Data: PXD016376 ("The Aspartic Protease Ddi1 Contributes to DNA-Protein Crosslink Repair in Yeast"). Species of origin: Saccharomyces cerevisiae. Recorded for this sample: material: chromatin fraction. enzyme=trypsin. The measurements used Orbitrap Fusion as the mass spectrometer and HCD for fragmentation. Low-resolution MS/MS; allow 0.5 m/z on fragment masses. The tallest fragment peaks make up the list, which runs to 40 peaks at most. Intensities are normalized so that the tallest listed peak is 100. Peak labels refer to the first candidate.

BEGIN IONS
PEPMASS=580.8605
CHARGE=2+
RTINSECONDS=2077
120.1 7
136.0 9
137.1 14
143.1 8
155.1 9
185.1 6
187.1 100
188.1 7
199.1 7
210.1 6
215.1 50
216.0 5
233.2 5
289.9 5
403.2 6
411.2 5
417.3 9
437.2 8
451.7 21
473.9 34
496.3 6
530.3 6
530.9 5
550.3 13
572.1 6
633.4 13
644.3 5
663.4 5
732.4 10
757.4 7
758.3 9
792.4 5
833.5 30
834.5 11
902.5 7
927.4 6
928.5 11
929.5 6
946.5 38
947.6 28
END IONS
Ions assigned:
187.1 a2
215.1 b2
946.5 y8
473.9 y8^2+
833.5 y7
947.6 y8 13C
137.1 y1-18
633.4 y5
834.5 y7 13C
928.5 y8-18
732.4 y6
155.1 y1
417.3 y7^2+
572.1 precursor-18^2+
530.3 y9^2+
496.3 y4
411.2 b4-18
Likeliest peptide: TIITVHVIEK[+8.0142]
Estimated probability: 99%
Molecular formula: C47[13C]6H93N11[15N]2O15 | Error: +0.7 ppm | Share of listed intensity explained: 69% | Protein match: rRNA biogenesis protein RRP5 (RRP5, Q05022) | Protein positions: 697-706 | Species: Saccharomyces cerevisiae | Residues whose order the peaks leave open: V7-E9